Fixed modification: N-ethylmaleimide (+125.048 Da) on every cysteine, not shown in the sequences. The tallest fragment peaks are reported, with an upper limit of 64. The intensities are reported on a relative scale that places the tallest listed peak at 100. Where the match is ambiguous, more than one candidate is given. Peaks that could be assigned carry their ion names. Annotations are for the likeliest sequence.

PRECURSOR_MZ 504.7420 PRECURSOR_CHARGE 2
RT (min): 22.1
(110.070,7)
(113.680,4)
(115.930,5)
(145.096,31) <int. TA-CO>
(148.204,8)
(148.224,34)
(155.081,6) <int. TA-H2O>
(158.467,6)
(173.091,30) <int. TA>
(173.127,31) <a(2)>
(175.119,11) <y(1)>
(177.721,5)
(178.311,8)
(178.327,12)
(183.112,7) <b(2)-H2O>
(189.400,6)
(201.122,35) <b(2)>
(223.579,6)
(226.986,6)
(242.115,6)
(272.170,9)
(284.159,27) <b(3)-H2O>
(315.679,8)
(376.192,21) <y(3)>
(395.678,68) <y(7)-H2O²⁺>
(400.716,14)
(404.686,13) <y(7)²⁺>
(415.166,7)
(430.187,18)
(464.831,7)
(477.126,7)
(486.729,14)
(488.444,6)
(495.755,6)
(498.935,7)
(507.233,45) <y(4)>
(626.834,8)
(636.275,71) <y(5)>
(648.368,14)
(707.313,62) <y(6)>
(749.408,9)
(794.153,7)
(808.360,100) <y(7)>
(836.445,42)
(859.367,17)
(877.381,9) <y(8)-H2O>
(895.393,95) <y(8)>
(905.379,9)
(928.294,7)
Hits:
1. ISTAEMSNR (prob. 99%)
PTMs: none; Monoisotopic mass: 1007.4706 Da; Precursor error: -1.1 ppm; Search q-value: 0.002; Residues the ladder does not order: S7-N8

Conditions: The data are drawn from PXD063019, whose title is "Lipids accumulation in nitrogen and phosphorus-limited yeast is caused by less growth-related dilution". Species in the dataset: Yarrowia lipolytica and Rhodotorula toruloides. Experimental condition: strain: IFO0880; material: cells; method: label-free data-dependent acquisition, Orbitrap Fusion Lumos. Peptides were produced with trypsin as the protease. The peptide ions were fragmented by HCD.